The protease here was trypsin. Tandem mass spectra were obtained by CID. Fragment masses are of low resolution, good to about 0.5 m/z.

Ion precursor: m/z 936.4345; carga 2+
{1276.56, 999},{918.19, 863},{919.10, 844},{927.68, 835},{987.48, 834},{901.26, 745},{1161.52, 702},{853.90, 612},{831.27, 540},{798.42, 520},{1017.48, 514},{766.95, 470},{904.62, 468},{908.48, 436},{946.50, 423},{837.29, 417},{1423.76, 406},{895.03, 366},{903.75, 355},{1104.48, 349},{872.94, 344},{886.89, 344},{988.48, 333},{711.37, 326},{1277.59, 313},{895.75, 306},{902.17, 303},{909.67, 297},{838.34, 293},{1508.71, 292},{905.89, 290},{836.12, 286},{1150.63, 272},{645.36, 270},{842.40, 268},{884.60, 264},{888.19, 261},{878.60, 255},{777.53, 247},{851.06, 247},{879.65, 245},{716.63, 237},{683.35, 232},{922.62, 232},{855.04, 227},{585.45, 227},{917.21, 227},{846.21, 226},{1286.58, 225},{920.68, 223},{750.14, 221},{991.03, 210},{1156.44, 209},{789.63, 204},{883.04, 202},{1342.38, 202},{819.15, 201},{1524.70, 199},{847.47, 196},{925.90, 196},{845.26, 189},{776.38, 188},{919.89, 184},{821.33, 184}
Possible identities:
* YLATFDGSADDADAIGAAK: 99%
PTMs: none | Elemental formula: C81H122N20O31 | Precursor mass error: -2.2 ppm | Bonds covered: 11 of 18 | Neutral mass: 1870.854 Da
What each peak is: y7 = 645.36, a6 = 683.35, b6 = 711.37, y17^2 = 798.42, y9 = 831.27, b8-H2O = 837.29, precursor-H2O^2 = 927.68, y10 = 946.50, y11 = 1017.48, y12 = 1104.48, b11 = 1156.44, y13 = 1161.52, y14 = 1276.56, y14 iso1 = 1277.59, y15 = 1423.76, b15-H2O = 1508.71, y16 = 1524.70